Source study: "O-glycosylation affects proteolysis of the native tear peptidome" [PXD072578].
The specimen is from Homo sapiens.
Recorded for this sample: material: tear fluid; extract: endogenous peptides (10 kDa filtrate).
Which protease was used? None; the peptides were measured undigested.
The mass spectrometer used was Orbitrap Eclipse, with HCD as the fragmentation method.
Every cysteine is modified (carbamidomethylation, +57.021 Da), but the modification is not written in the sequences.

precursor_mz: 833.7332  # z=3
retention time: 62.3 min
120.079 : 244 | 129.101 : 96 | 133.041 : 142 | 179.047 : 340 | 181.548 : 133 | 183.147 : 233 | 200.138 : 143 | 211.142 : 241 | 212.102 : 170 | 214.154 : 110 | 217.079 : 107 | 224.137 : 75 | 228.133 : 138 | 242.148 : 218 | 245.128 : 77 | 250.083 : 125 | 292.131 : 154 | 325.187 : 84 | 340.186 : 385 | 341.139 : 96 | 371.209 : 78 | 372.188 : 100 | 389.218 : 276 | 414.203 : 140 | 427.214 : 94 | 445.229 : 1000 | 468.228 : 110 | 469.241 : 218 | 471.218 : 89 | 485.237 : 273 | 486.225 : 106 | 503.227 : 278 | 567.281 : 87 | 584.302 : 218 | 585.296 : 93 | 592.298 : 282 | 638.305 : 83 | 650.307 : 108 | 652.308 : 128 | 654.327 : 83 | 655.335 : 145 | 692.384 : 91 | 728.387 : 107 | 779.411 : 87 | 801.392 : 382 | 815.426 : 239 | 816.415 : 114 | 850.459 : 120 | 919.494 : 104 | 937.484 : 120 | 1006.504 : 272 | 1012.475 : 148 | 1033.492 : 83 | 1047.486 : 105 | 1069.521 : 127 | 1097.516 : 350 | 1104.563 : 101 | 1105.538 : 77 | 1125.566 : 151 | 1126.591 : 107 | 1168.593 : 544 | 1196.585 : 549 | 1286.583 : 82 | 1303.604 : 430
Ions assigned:
120.079: imm(F)
133.041: imm(C(cam))
179.047: y1
214.154: a3
224.137: b3-H2O
242.148: b3
292.131: y2
325.187: PNL internal
372.188: GADK internal
469.241: b9 2+
503.227: y4
652.308: y12 2+
692.384: b6
779.411: b7
850.459: b8
937.484: b9
1069.521: a10
1097.516: b10
1168.593: a11
1196.585: b11
1286.583: y12-NH3
1303.604: y12
Best hit: AVARFFSASCVPGADKGQFPNLC (high, 99%)
Mods: only the fixed ones
Chemical formula: C110H167N31O32S2
Precursor error: -2.3 ppm
Intensity explained: 39%
Bonds covered: 10 of 22
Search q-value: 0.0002
Protein match: Lactotransferrin (LTF, P02788)
Organism: Homo sapiens
Neutral mass: 2498.178 Da
Order not shown by the fragments: A1-A3, R4-F6, P12-F19, P20-N21